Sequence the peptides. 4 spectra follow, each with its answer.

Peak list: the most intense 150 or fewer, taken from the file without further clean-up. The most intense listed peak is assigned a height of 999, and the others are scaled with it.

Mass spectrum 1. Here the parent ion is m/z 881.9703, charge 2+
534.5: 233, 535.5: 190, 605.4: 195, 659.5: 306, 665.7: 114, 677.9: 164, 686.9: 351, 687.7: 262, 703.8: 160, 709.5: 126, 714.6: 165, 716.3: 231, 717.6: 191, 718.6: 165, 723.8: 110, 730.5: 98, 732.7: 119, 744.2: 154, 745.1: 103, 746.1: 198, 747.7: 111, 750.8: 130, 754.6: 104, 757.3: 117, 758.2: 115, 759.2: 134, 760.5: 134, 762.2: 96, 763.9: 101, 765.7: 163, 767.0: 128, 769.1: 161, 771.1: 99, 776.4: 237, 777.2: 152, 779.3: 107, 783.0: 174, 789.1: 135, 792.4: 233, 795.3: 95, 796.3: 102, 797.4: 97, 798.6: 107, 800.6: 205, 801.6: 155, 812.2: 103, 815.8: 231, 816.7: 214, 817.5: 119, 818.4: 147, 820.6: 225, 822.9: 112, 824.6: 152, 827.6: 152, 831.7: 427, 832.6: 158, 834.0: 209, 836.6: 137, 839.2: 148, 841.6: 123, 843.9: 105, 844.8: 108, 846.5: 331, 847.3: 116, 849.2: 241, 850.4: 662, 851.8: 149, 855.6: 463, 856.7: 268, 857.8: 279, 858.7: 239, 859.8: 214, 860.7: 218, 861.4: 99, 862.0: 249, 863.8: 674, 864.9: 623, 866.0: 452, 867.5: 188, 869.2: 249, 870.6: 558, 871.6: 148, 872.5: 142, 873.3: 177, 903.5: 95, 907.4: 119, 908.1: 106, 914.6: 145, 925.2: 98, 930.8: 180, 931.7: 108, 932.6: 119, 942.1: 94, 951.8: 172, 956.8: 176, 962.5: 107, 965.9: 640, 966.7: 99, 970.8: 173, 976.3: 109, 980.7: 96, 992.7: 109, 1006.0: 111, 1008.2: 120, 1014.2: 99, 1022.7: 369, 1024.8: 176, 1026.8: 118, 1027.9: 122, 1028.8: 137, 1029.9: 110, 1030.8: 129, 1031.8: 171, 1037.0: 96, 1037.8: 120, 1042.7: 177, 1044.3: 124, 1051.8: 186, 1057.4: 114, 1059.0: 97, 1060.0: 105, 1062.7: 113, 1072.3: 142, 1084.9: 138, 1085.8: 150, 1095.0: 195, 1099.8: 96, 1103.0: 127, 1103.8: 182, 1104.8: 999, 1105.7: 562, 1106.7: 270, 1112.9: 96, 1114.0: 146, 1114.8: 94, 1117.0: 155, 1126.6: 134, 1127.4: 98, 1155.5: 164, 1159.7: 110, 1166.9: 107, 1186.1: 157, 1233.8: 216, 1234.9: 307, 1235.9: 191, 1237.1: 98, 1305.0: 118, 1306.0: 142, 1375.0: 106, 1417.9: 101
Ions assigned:
1104.8,y9
1417.9,y12
659.5,b6
855.6,b8
873.3,prec-H2O^2
856.7,b8 iso1
1105.7,y9 iso1
Suggested sequence: VFVLAEPVEDEQLFK
Match probability: 90%
Other contenders: nothing close

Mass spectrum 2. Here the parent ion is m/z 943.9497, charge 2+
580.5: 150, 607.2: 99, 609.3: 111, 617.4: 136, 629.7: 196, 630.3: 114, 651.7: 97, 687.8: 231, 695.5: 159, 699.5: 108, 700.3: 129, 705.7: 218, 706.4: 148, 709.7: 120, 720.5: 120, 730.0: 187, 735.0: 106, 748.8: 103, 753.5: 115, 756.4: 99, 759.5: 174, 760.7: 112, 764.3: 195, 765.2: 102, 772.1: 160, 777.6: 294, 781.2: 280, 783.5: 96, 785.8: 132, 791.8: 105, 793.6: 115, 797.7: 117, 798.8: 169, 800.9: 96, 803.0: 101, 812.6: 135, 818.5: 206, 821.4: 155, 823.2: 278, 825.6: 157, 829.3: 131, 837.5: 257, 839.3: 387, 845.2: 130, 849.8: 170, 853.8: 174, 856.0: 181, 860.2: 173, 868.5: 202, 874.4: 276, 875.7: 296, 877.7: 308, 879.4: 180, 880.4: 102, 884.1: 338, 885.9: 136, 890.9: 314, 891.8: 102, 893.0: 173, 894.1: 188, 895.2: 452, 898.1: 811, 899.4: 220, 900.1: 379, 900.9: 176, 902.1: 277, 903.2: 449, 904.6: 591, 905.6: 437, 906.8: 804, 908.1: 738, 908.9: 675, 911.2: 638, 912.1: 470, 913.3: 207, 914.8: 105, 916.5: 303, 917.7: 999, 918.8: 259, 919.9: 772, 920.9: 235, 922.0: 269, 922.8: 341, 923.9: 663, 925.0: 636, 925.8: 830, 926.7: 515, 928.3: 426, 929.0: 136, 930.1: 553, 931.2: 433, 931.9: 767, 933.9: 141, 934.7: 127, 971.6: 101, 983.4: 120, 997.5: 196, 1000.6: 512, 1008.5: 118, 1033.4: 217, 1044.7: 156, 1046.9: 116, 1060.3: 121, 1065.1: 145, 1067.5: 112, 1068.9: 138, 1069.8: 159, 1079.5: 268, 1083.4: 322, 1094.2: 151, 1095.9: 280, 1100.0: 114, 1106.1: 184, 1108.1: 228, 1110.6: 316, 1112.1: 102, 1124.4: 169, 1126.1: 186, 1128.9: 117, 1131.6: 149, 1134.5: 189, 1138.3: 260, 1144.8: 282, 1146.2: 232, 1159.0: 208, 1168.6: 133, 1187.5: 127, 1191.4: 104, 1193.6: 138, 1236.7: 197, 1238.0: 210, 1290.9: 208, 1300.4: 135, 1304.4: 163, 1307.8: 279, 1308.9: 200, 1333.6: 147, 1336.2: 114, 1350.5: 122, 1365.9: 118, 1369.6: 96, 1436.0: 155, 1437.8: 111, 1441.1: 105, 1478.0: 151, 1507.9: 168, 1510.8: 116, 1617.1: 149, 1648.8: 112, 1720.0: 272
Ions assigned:
1236.7,y11
1307.8,y12
997.5,b11
1110.6,b12
1369.6,b14-NH3
1308.9,y12 iso1
Suggested sequence: APPDAQASSDGIEFTQPR
Match probability: 90%
Other contenders: nothing close

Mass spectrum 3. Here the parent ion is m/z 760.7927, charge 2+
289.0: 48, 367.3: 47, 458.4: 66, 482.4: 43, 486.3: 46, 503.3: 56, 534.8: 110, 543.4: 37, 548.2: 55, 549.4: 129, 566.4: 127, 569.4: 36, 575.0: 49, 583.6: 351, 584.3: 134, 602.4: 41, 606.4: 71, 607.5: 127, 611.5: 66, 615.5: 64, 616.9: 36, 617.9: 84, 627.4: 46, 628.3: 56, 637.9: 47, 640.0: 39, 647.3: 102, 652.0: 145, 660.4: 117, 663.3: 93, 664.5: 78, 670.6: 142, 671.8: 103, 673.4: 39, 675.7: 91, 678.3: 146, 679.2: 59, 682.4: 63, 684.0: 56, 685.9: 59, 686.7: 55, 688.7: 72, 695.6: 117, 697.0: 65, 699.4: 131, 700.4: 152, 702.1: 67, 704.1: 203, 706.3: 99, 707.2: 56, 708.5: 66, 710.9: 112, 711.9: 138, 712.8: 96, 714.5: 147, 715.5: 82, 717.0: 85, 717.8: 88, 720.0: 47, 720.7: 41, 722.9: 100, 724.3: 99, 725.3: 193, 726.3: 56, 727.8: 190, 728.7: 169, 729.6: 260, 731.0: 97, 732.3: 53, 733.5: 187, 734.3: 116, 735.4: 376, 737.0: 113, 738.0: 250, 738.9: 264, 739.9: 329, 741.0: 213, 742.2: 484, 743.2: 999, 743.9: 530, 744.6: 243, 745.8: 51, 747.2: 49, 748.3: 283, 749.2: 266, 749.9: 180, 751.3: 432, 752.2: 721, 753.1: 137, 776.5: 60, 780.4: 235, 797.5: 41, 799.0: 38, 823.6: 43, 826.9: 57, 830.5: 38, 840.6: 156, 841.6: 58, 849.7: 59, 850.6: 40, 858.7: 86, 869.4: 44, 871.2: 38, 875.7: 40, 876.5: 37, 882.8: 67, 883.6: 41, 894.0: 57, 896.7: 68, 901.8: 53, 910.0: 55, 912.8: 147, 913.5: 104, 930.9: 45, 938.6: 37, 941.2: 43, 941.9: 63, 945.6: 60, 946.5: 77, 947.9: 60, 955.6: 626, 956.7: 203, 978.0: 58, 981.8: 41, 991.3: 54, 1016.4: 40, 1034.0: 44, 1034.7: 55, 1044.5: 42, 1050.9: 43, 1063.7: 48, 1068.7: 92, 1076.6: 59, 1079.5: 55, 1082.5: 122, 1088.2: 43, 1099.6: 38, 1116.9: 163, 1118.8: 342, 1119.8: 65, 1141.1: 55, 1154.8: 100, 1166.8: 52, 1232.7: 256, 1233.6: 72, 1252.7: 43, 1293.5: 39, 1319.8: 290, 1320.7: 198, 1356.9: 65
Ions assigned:
482.4,y4
611.5,y5
725.3,y6
840.6,y7
955.6,y8
1118.8,y9
1232.7,y10
1319.8,y11
704.1,y12^2
566.4,b5
1154.8,b10
708.5,y6-NH3
938.6,y8-NH3
549.4,b5-NH3
752.2,prec-H2O^2
726.3,y6 iso1
841.6,y7 iso1
956.7,y8 iso1
1119.8,y9 iso1
1233.6,y10 iso1
1320.7,y11 iso1
Suggested sequence: NSSNYDDNEDGYK
Match probability: 99%
Other contenders: nothing close

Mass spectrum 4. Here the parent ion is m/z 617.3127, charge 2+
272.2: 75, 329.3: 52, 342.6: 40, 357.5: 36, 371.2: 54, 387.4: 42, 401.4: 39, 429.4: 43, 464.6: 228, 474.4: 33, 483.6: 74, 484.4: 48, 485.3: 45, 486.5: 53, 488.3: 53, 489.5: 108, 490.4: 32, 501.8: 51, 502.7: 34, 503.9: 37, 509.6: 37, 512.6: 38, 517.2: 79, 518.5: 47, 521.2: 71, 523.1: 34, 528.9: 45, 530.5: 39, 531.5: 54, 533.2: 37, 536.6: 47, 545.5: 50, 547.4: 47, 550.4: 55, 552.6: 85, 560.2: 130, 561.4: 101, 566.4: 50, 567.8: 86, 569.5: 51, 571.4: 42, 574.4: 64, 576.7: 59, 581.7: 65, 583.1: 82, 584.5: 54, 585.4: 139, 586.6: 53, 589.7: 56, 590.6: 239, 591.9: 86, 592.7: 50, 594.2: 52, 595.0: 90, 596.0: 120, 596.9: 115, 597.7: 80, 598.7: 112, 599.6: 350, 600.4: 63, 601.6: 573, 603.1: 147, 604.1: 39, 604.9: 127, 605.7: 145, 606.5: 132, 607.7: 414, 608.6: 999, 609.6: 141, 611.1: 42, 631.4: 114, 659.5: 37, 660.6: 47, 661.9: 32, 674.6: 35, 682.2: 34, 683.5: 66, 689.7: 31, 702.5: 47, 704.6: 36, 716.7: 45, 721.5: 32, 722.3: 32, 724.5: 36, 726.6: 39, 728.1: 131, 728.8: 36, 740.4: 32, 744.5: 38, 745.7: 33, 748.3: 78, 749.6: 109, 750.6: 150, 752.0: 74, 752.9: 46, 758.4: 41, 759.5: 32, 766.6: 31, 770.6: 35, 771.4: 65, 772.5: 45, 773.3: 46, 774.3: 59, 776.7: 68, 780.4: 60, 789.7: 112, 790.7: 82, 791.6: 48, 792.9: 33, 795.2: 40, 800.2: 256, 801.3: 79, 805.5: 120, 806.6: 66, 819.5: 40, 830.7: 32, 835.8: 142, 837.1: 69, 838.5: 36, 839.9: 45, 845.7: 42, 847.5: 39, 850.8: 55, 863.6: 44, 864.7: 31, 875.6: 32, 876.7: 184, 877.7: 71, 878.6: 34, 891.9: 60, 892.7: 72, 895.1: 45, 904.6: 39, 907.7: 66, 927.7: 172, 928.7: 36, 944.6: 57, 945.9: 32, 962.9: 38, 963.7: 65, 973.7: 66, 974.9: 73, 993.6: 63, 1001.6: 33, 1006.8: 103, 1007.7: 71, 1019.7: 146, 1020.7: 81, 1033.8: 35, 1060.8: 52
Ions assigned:
371.2,y3
1019.7,y9
748.3,b7
608.6,prec-H2O^2
1020.7,y9 iso1
Suggested sequence: LTGSM[Oxidation]IEDVPR
Match probability: 85%
Other contenders: nothing close

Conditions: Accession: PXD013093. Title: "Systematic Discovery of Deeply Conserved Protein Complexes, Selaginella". Organism: Selaginella moellendorffii. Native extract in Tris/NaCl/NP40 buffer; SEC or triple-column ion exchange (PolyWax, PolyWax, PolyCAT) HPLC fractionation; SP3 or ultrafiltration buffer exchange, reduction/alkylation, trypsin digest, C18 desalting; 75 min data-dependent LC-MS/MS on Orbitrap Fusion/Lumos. The sample: run type: fraction series; material: green tissue; extract: native protein extract, size exclusion chromatography; fraction: SEC fraction 12. The protein sample was treated with trypsin for digestion. MS used: Orbitrap Fusion Lumos. Fragments were measured at unit resolution, so match them within 0.5 m/z.